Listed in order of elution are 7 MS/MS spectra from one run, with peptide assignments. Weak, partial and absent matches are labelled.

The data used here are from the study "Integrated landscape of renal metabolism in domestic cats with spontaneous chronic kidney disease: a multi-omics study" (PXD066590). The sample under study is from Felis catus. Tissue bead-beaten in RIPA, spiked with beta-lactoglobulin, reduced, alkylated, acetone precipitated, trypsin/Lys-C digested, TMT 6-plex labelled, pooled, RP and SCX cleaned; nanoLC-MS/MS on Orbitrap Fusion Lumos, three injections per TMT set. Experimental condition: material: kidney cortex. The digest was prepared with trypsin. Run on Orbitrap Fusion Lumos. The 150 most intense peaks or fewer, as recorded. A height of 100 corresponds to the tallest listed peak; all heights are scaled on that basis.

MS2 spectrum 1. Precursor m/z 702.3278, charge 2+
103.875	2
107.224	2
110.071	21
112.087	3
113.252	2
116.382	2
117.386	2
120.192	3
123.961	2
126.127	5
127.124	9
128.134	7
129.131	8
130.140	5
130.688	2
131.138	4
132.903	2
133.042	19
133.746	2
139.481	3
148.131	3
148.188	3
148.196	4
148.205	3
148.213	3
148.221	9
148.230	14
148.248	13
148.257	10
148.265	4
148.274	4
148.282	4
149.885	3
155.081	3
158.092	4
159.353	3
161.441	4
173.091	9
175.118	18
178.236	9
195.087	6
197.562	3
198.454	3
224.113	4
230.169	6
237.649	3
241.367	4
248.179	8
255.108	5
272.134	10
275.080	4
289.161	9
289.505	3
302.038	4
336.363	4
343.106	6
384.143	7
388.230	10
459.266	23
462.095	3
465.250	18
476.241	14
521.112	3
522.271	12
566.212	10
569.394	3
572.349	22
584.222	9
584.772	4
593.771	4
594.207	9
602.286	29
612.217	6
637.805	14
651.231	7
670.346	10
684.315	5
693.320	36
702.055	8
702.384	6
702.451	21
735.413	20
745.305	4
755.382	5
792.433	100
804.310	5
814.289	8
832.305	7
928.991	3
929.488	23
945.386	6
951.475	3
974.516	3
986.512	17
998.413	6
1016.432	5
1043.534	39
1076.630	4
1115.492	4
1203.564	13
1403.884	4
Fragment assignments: 175.118 y1, 289.161 y2, 388.230 y3, 459.266 y4, 572.349 y5, 735.413 y6, 792.433 y7, 929.488 y8, 465.250 y8++, 986.512 y9, 1043.534 y10, 522.271 y10++, 1203.564 y11, 602.286 y11++, 637.805 y12++, 612.217 b6, 832.305 b8, 945.386 b9, 1115.492 b11, 158.092 y1-NH3, 272.134 y2-NH3, 593.771 y11-NH3++, 343.106 b3-H2O, 594.207 b6-H2O, 651.231 b7-H2O, 814.289 b8-H2O, 998.413 b10-H2O, 173.091 a2, 584.222 a6, 804.310 a8, 693.320 prec-H2O++, 195.087 int. GH, 275.080 int. C(+57.02)GG, 110.071 imm H, 112.087 imm R-NH3, 133.042 imm C(cam), 126.127 reporter, 127.124 reporter, 128.134 reporter, 129.131 reporter, 130.140 reporter, 131.138 reporter
Best hit: EAC(+57.02)GGHGYLAVNR
Reliability: 99%
Not ruled out: none close
Modifications: carbamidomethylation on C3 | Error: -0.1 ppm | Share of listed intensity explained: 67% | Species: Felis catus | Stretches of unproven order: none

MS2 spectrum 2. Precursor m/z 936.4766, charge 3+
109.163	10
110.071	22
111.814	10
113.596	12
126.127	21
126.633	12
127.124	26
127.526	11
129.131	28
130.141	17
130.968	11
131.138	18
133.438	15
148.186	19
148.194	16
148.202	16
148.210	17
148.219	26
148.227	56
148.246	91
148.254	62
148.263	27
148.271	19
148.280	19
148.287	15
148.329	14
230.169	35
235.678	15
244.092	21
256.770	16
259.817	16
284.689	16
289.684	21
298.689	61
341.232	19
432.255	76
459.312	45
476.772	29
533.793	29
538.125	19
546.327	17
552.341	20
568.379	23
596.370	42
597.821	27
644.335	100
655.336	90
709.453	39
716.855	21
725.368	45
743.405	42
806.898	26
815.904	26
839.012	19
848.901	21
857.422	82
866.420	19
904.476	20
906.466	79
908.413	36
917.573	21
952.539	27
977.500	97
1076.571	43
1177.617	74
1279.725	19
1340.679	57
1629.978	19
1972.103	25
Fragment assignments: 432.255 y4, 644.335 y6, 743.405 y7, 906.466 y8, 977.500 y9, 1076.571 y10, 1177.617 y11, 1340.679 y12, 459.312 b2, 596.370 b3, 298.689 b3++, 709.453 b4, 952.539 b6, 476.772 b6++, 533.793 b7++, 597.821 b8++, 655.336 b9++, 815.904 b12++, 866.420 b13++, 289.684 b3-H2O++, 725.368 b11-H2O++, 806.898 b12-H2O++, 857.422 b13-H2O++, 568.379 a3, 244.092 int. QD, 110.071 imm H, 230.169 whole tag, 126.127 reporter, 127.124 reporter, 129.131 reporter, 130.141 reporter, 131.138 reporter
Best hit: K(+229.16)THIQDNQDGTYTVAYVPDVTGR
Reliability: 99%
Not ruled out: none close
Modifications: a TMT 6/10/11-plex tag on K1 | Error: -0.3 ppm | Share of listed intensity explained: 63% | Species: Felis catus | Stretches of unproven order: K1-T2, Q5-D6, G10-T11, P18-D19, V20-R23

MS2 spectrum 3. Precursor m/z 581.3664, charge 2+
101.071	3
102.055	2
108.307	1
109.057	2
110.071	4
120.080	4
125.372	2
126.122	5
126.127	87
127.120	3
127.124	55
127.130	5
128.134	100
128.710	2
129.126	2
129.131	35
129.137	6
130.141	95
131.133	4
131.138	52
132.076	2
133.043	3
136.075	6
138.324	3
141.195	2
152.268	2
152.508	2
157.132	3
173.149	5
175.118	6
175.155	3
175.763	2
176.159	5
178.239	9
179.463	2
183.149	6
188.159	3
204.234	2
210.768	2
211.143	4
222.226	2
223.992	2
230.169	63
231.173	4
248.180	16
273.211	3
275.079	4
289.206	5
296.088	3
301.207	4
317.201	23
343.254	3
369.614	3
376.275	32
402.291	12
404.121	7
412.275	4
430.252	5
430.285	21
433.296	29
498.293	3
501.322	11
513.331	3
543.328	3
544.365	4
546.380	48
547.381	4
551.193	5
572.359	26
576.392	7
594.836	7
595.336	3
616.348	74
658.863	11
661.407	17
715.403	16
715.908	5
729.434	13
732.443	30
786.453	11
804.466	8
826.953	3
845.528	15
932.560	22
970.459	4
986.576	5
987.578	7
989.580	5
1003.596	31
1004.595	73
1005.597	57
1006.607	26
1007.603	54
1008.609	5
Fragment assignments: 376.275 y1, 433.296 y2, 546.380 y3, 661.407 y4, 732.443 y5, 845.528 y6, 317.201 b1, 430.285 b2, 501.322 b3, 616.348 b4, 729.434 b5, 786.453 b6, 412.275 b2-H2O, 289.206 a1, 402.291 a2, 572.359 prec-H2O++, 230.169 whole tag, 126.122 reporter, 126.127 reporter, 127.120 reporter, 127.124 reporter, 127.130 reporter, 128.134 reporter, 129.126 reporter, 129.131 reporter, 129.137 reporter, 130.141 reporter, 131.133 reporter, 131.138 reporter, 231.173 whole tag iso1, 547.381 y3 iso1
Best hit: (+229.16)-SLADIGK(+229.16)
Reliability: 98%
Not ruled out: none close
Modifications: a TMT 6/10/11-plex tag on the N-terminus and a TMT 6/10/11-plex tag on K7 | Error: +1.0 ppm | Share of listed intensity explained: 64% | Stretches of unproven order: none

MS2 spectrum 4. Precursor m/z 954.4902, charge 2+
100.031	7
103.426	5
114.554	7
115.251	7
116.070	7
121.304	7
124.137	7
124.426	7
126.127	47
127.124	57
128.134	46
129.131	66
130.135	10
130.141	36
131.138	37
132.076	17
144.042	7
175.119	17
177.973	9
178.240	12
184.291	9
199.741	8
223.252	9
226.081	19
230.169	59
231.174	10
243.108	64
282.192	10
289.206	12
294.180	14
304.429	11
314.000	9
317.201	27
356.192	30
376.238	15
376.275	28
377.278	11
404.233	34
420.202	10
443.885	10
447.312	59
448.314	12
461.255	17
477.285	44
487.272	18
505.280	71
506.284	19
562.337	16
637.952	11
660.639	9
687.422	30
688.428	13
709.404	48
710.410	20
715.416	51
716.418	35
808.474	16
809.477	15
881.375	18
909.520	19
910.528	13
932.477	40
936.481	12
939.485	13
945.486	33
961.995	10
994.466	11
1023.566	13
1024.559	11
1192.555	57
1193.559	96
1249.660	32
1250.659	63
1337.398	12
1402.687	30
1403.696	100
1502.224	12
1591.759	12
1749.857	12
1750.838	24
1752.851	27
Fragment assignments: 175.119 y1, 420.202 y3, 881.375 y8, 994.466 y9, 1192.555 y11, 1402.687 y13, 317.201 b1, 404.233 b2, 505.280 b3, 715.416 b5, 487.272 b3-H2O, 289.206 a1, 376.238 a2, 477.285 a3, 687.422 a5, 230.169 whole tag, 126.127 reporter, 127.124 reporter, 128.134 reporter, 129.131 reporter, 130.135 reporter, 130.141 reporter, 131.138 reporter, 231.174 whole tag iso1, 506.284 b3 iso1, 688.428 a5 iso1, 716.418 b5 iso1, 1193.559 y11 iso1, 1403.696 y13 iso1
Best hit: (+229.16)-SSTPLPTISSSAENMR picked at isotope +1
Reliability: 99%
Not ruled out: none close
Modifications: a TMT 6/10/11-plex tag on the N-terminus | Share of listed intensity explained: 54% | Species: Felis catus | Stretches of unproven order: P4-L5, P6-T7, S9-E13, N14-M15

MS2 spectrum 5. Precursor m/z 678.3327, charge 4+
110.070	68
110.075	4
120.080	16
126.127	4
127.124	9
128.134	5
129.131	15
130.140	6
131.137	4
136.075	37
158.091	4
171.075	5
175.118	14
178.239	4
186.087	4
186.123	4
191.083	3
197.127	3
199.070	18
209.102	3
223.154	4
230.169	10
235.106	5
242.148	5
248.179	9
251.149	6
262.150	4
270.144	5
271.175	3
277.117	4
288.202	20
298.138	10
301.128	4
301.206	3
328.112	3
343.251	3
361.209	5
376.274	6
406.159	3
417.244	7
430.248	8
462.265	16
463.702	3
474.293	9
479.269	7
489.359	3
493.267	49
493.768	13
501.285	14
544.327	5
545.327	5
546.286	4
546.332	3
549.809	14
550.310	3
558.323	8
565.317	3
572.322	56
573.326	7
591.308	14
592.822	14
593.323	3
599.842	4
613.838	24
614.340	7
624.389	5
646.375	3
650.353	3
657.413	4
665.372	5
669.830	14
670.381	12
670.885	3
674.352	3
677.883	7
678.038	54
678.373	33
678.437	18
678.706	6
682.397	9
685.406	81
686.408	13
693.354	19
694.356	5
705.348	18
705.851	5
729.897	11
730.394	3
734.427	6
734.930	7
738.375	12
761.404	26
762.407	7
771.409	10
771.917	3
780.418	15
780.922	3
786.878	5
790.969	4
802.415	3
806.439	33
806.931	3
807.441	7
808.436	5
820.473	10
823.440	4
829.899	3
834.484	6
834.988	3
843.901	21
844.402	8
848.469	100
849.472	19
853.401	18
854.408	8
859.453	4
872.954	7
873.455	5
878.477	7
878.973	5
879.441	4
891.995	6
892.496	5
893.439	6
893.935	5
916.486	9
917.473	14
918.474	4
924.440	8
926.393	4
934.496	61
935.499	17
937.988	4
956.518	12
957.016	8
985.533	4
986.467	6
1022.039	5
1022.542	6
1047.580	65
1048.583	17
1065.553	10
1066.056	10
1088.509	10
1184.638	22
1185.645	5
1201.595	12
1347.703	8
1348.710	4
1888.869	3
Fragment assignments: 175.118 y1, 262.150 y2, 462.265 y4, 591.308 y5, 738.375 y6, 853.401 y7, 924.440 y8, 361.209 b1, 474.293 b2, 545.327 b3, 646.375 b4, 761.404 b5, 1088.509 b8, 1201.595 b9, 669.830 b10++, 705.348 b11++, 786.878 b12++, 843.901 b13++, 893.439 b14++, 986.467 b16++, 158.091 y1-NH3, 328.112 int. DPD, 110.070 imm H, 120.080 imm F, 136.075 imm Y, 230.169 whole tag, 126.127 reporter, 127.124 reporter, 128.134 reporter, 129.131 reporter, 130.140 reporter, 131.137 reporter, 546.332 b3 iso1, 705.851 b11++ iso1, 762.407 b5 iso1, 844.402 b13++ iso1, 854.408 y7 iso1, 893.935 b14++ iso1
Best hit: (+229.16)-MIATDPDDIHAYNVADFESLSR picked at isotope +1
Reliability: 99%
Not ruled out: none close
Modifications: a TMT 6/10/11-plex tag on the N-terminus | Share of listed intensity explained: 26% | Species: Felis catus | Stretches of unproven order: P6-D8, S19-L20

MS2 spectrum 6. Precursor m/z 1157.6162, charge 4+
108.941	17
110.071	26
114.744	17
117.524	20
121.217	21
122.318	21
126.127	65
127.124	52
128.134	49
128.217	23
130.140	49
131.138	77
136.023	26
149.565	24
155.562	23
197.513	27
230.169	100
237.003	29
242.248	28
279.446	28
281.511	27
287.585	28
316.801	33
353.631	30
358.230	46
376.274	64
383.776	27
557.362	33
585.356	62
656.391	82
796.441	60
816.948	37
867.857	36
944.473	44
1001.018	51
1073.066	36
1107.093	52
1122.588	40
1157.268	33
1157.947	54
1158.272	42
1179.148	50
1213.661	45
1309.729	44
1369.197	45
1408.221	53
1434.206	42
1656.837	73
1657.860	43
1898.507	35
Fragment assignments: 376.274 y1, 1309.729 y10, 358.230 b1, 816.948 b10++, 1073.066 b15++, 1122.588 b16++, 1179.148 b17++, 1434.206 b21++, 1213.661 b18-H2O++, 110.071 imm H, 230.169 whole tag, 126.127 reporter, 127.124 reporter, 128.134 reporter, 130.140 reporter, 131.138 reporter
Best hit: (+229.16)-QEAVFENLDK(+229.16)PGETQVISYEMLHVTPPMSPPDVLK(+229.16) picked at isotope +1
Reliability: 60%
Not ruled out: none close

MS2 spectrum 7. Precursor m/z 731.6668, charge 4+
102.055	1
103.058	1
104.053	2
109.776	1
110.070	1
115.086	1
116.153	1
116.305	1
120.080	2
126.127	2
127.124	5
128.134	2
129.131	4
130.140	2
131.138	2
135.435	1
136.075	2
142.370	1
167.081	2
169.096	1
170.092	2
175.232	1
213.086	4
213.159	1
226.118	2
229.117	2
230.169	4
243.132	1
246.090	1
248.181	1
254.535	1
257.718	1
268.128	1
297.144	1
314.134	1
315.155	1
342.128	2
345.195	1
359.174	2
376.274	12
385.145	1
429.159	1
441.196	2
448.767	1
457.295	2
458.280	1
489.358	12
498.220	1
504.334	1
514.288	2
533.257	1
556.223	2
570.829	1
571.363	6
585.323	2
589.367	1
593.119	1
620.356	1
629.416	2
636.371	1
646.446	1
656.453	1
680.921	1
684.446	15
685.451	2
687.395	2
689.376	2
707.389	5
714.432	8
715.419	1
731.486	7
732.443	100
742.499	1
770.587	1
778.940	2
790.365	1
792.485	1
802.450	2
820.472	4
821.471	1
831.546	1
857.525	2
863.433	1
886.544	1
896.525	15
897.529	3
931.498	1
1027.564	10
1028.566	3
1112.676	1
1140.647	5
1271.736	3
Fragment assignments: 376.274 y1, 489.358 y2, 345.195 b1, 458.280 b2, 571.363 b3, 684.446 b4, 896.525 b6, 1027.564 b7, 1140.647 b8, 656.453 a4, 169.096 int. AP, 213.086 int. PD, 229.117 int. EV, 314.134 int. TPD, 342.128 int. PDE, 441.196 int. PDEV, 498.220 int. PSTPD, 556.223 int. PDEVD, 102.055 imm E, 104.053 imm M, 230.169 whole tag, 126.127 reporter, 127.124 reporter, 128.134 reporter, 129.131 reporter, 130.140 reporter, 131.138 reporter, 685.451 b4 iso1, 897.529 b6 iso1, 1028.566 b7 iso1
Best hit: (+229.16)-DLLLPDMLLAPSTPDEVDLRIK(+229.16) picked at isotope +1
Reliability: 90%
Not ruled out: none close
Modifications: a TMT 6/10/11-plex tag on the N-terminus and a TMT 6/10/11-plex tag on K22 | Share of listed intensity explained: 38% | Species: Felis catus | Stretches of unproven order: P5-D6, L9-R20